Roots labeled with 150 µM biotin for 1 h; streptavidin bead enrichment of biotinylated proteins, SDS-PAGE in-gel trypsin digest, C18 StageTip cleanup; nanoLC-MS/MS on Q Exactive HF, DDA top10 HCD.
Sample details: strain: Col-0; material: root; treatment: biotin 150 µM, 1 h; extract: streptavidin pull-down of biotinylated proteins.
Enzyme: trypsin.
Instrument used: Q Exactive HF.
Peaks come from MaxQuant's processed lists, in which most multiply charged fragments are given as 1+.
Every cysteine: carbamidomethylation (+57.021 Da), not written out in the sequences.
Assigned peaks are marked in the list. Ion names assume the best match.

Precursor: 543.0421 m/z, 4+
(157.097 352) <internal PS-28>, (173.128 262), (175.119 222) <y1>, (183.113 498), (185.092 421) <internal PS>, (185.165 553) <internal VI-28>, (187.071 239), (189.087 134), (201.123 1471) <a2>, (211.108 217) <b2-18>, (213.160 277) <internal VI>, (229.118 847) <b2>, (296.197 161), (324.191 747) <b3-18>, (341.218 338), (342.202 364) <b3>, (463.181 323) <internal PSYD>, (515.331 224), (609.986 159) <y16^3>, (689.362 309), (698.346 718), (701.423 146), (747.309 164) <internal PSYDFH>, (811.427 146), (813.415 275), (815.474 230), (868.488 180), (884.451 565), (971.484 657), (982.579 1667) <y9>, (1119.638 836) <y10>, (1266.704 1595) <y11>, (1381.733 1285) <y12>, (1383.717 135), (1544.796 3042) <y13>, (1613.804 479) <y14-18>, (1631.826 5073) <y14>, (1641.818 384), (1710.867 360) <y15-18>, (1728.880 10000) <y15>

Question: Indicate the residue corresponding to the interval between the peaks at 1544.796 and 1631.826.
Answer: The match is serine (S): gap 87.030, residue mass 87.032.

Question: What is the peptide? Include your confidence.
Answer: EVIVPSYDFHPIRPTTAAR
Conf.: confident, 99%

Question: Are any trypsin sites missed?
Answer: No.

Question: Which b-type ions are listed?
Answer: b2 and b3.

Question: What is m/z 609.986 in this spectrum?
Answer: Identity of m/z 609.986: y16^3 - the last 16 residues (VPSYDFHPIRPTTAAR), charge 3+.

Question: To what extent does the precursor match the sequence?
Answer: The computed m/z is 543.0417; the error is therefore +0.7 ppm.